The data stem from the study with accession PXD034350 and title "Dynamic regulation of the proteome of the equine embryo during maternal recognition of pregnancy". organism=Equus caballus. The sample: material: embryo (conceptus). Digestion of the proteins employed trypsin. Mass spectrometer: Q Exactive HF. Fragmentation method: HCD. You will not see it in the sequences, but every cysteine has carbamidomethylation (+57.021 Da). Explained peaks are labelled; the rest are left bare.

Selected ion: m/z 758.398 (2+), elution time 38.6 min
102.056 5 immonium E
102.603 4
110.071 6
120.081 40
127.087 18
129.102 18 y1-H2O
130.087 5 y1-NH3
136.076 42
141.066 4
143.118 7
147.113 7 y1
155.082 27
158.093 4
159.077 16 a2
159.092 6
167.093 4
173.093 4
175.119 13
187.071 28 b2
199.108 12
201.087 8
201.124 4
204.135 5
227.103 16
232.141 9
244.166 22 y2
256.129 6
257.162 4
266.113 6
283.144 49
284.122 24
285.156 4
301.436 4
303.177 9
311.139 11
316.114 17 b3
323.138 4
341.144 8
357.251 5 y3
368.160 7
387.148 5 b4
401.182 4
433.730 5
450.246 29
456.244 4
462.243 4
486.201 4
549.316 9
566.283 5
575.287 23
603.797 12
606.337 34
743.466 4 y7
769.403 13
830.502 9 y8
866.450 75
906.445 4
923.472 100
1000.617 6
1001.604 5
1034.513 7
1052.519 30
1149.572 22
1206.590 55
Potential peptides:
1) DAEAEGLSATTLLPK, probability 90%
Calculated monoisotopic mass: 1514.7828 Da; Matched intensity: 15%; Bonds covered: 8 of 14; Protein: PRA1 family protein (RABAC1, F7AD44); Taxon: Equus caballus; Measured neutral mass: 1514.781 Da; Order not shown by the fragments: D1-A2, E5-L7, A9-L12
Likely interfering peptide: FYGPEGPYGVFAGR/2 at m/z 758.87, with y1 175.119, y2 232.141, y3 303.177, b2 311.139, b3 368.160, y4 450.246, y5 549.316, y6 606.337, y7 769.403, y8 866.450, y9 923.472, y10 1052.519, y11 1149.572, y12 1206.590